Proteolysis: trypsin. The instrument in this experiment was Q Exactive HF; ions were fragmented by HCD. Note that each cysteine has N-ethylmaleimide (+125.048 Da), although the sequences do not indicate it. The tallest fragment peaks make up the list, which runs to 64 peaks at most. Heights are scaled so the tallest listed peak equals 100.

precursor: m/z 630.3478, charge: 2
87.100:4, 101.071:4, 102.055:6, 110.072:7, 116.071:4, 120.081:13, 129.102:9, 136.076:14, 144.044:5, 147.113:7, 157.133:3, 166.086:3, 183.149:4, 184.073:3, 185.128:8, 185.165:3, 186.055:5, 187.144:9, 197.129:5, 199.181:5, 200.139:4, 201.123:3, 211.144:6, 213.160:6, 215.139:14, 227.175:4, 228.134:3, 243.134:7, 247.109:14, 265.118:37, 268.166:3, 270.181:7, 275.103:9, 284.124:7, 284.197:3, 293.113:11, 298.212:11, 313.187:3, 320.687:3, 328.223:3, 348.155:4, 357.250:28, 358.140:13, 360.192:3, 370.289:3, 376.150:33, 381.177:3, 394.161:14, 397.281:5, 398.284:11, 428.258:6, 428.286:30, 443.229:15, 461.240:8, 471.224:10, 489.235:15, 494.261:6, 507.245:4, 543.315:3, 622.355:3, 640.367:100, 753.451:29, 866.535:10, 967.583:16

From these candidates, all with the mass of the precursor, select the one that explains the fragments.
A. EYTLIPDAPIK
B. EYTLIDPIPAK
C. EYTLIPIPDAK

Candidate A, EYTLIPDAPIK.

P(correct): 99%
Peak identities: y1 147.113; y3 357.250; y4 428.286; y5 543.315; y6 640.367; y6 2+ 320.687; y7 753.451; y8 866.535; y9 967.583; b2 293.113; b3 394.161; b4 507.245; y1-H2O 129.102; y6-H2O 622.355; b2-H2O 275.103; b3-H2O 376.150; b4-H2O 489.235; a1 102.055; a2 265.118; internal IP-CO 183.149; internal TL-CO 187.144; internal TL-H2O 197.129; internal LI-CO 199.181; internal IP 211.144; internal TL 215.139; internal LI 227.175; internal PDA 284.124; internal TLI 328.223; internal PDAP 381.177; internal PDAPI 494.261; immonium Y 136.076